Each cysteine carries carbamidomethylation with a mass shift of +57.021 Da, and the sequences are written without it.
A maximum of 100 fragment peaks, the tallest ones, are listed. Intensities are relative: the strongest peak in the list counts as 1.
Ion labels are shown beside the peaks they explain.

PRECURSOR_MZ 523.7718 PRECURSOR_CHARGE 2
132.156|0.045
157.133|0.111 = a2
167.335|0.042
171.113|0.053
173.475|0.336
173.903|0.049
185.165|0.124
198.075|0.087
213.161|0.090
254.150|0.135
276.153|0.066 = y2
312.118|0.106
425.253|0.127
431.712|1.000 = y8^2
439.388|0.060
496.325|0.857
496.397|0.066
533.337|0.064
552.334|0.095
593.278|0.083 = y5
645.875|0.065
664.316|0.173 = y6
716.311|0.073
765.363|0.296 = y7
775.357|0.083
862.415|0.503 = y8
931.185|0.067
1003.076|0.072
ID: ALPTATSEEK (0.99)
Modified residues: none; Chemical formula: C44H75N11O18; Theoretical neutral mass: 1045.5292 Da; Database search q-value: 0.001; Observed mass: 1045.529 Da

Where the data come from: Biological source: Schizosaccharomyces japonicus. The sample: material: vegetative cells; genotype: Pab2-TurboID fusion; treatment: bait: Pab2-TurboID proximity labeling; extract: streptavidin enrichment of biotinylated proteins. Enzymatic digestion was performed using trypsin. Spectra were recorded on Orbitrap Fusion using HCD fragmentation.